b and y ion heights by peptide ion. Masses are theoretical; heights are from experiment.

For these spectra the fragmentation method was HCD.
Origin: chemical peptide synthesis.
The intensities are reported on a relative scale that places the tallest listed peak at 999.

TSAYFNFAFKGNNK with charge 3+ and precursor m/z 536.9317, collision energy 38
131.081 (325) "y2++"
147.113 (375) "y1"
189.087 (575) "b2"
260.124 (75) "b3"
261.156 (200) "y2"
375.199 (75) "y3"
432.220 (999) "y4"
463.248 (75) "y8++"
520.270 (100) "y9++"
560.315 (549) "y5"
593.804 (200) "y10++"
707.383 (774) "y6"
778.421 (799) "y7"
925.489 (500) "y8"
1039.532 (500) "y9"
1186.600 (100) "y10"

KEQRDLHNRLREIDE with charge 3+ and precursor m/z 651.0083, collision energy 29
148.060 (166) "y1"
263.087 (45) "y2"
386.203 (30) "b3"
454.241 (30) "b7++"
505.214 (15) "y4"
511.262 (30) "b8++"
522.775 (15) "y8++"
542.305 (15) "b4"
589.313 (30) "b9++"
591.305 (45) "y9++"
647.847 (999) "y10++"
657.331 (515) "b5"
705.360 (45) "y11++"
774.399 (45) "y6"

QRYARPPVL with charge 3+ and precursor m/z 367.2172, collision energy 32
132.102 (360) "y1"
285.167 (40) "b2"
338.188 (480) "b5++"
386.714 (999) "b6++"
425.276 (20) "y4"
435.241 (140) "b7++"
448.230 (30) "b3"
484.775 (70) "b8++"
519.267 (40) "b4"
675.369 (70) "b5"
869.474 (30) "b7"

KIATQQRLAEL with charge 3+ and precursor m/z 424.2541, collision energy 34
132.102 (999) "y1"
242.186 (131) "b2"
261.145 (13) "y2"
313.223 (79) "b3"
335.698 (13) "b6++"
413.748 (263) "b7++"
470.290 (171) "b8++"
505.809 (250) "b9++"
515.288 (53) "y9++"
570.330 (224) "b10++"
601.367 (53) "y5"
670.388 (39) "b6"
729.425 (53) "y6"

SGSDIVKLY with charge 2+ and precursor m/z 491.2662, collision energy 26
145.061 (639) "b2"
182.081 (929) "y1"
232.093 (330) "b3"
295.165 (360) "y2"
318.210 (90) "y5++"
344.187 (20) "b7++"
347.120 (549) "b4"
375.723 (20) "y6++"
400.729 (30) "b8++"
419.239 (180) "y7++"
423.260 (679) "y3"
447.750 (30) "y8++"
460.204 (320) "b5"
522.329 (999) "y4"
559.272 (230) "b6"
635.413 (390) "y5"
687.367 (110) "b7"
750.440 (330) "y6"
800.451 (380) "b8"
837.472 (250) "y7"
894.493 (90) "y8"